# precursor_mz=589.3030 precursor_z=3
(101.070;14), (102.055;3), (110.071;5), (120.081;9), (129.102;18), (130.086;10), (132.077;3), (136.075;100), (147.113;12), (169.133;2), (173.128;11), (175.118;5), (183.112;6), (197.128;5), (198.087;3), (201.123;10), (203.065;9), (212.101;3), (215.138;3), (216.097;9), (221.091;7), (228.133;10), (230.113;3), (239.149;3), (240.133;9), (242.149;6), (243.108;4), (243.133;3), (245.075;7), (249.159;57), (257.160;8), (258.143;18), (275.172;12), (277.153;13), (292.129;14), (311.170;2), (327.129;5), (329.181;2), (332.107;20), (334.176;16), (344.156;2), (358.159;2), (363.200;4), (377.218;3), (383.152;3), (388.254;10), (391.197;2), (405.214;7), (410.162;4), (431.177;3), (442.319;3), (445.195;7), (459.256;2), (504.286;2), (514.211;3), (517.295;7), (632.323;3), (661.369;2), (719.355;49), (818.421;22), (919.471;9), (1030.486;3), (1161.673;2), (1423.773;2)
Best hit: LYGAVTNQTVSDELQK (almost certain, 99%)
Molecular formula: C76H124N20O28 | Mass error: -1.3 ppm | Protein: Large ribosomal subunit protein bL9 (rplI, A0AA87NP64)
Matched peaks: 147.113 y(1); 275.172 y(2); 388.254 y(3); 517.295 y(4); 632.323 y(5); 719.355 y(6); 818.421 y(7); 919.471 y(8); 277.153 b(2); 334.176 b(3); 405.214 b(4); 504.286 b(5); 129.102 y(1)-18; 130.086 y(1)-17; 257.160 y(2)-18; 258.143 y(2)-17; 249.159 a(2); 377.218 a(4); 173.128 VT-28 internal; 183.112 VT-18 internal; 198.087 TN-18 internal; 201.123 VT internal; 203.065 SD internal; 212.101 QT-18 internal; 215.138 EL-28 internal; 216.097 TN internal; 221.091 YG internal; 228.133 GAV internal; 230.113 QT internal; 242.149 LQ internal; 243.108 NQ internal; 243.133 EL internal; 245.075 DE internal; 292.129 YGA internal; 311.170 QTV-18 internal; 329.181 QTV internal; 332.107 SDE internal; 344.156 TNQ internal; 358.159 DEL internal; 391.197 YGAV internal; 431.177 VSDE internal; 445.195 SDEL internal; 101.070 imm Q; 102.055 imm E; 136.075 imm Y

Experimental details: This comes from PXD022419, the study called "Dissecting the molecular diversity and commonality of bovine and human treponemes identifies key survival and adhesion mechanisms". Conditions of this sample: material: cell pellet. Enzyme: trypsin. Mass spectrometer: Q Exactive.